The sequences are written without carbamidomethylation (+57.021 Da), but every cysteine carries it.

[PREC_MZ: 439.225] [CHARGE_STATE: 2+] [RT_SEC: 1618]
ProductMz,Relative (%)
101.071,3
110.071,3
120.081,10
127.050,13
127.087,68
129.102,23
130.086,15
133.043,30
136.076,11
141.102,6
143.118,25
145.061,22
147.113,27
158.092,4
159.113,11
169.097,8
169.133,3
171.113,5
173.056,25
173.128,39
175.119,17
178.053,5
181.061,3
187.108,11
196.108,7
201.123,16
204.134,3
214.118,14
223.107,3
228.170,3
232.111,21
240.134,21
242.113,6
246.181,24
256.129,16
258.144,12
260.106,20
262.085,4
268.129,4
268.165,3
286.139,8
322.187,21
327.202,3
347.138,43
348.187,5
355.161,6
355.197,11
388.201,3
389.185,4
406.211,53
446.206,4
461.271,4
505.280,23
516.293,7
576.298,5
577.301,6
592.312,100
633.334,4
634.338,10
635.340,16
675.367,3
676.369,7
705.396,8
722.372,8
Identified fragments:
m/z 147.113: y1 +K
m/z 246.181: y2 +V
m/z 406.211: y3 +C
m/z 505.280: y4 +V
m/z 592.312: y5 +S
m/z 705.396: y6 +L
m/z 173.056: b2 +DG
m/z 286.139: b3 +L
m/z 129.102: y1-H2O
m/z 130.086: y1-NH3
m/z 228.170: y2-H2O
m/z 388.201: y3-H2O
m/z 389.185: y3-NH3
m/z 268.129: b3-H2O
m/z 355.161: b4-H2O
m/z 145.061: a2
m/z 258.144: a3
m/z 347.138: internal SVC
m/z 446.206: internal SVCV
m/z 133.043: Imm-C(cam)
Candidate: DGLSVCVK (confident)
PTMs: only the fixed ones
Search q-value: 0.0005

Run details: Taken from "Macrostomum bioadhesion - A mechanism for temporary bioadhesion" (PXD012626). Sample: Macrostomum lignano. Sample conditions: strain: DV1; material: adhesive footprints. The digestion used trypsin. How were the spectra acquired? On Q Exactive, using HCD.